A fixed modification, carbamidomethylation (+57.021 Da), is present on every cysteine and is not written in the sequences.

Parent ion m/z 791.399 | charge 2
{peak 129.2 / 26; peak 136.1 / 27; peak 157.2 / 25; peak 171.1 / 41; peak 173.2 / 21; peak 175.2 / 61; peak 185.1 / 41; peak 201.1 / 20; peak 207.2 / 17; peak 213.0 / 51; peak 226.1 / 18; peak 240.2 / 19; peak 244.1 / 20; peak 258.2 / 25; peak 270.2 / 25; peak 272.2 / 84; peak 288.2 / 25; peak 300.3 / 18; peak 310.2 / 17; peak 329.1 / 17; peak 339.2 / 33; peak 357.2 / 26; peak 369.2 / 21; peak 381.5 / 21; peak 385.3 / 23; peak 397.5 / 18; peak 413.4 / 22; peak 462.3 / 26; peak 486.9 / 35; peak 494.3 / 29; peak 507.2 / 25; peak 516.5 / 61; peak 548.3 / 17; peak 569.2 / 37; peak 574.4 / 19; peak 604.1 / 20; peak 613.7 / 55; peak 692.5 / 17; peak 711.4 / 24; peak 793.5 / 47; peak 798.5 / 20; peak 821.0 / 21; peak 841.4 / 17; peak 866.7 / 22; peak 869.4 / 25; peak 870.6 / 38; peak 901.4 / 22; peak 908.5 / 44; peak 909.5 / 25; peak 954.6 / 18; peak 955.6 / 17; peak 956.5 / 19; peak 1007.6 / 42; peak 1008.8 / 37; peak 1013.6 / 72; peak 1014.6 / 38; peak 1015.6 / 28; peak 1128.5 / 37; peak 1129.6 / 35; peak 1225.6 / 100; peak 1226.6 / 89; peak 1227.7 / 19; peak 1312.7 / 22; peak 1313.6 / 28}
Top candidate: VGLSPDGSASYYLPR
Confidence: 99%
Close rivals: n/a
Modifications: none
Calculated monoisotopic mass: 1580.7835 Da
Matched intensity: 45%
From protein: Enoyl-CoA hydratase/isomerase (MSMEG_4299, A0R088)
Species: Mycolicibacterium smegmatis
Measured neutral mass: 1580.783 Da
Residues the ladder does not order: V1-G2
Fragment assignments:
- a2, 129.2
- immonium Y, 136.1
- b2, 157.2
- y1, 175.2
- b3, 270.2
- y2, 272.2
- b4-H2O, 339.2
- b4, 357.2
- y3, 385.3
- y9(2+), 507.2
- y4, 548.3
- b6, 569.2
- y11(2+), 613.7
- y5, 711.4
- y6, 798.5
- y7, 869.4
- y8, 956.5
- y9, 1013.6
- y9+i, 1014.6
- y10, 1128.5
- y11, 1225.6
- y11+i, 1226.6
- y12, 1312.7

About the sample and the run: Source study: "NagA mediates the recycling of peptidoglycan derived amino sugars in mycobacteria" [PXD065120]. The sample comes from Mycolicibacterium smegmatis. Sample conditions: material: whole cells; medium: Middlebrook 7H9; time: mid-exponential phase (OD600 0.8); genotype: wild type. The digest was prepared with trypsin. Acquired on Orbitrap Fusion. Fragment masses are of low resolution, good to about 0.5 m/z.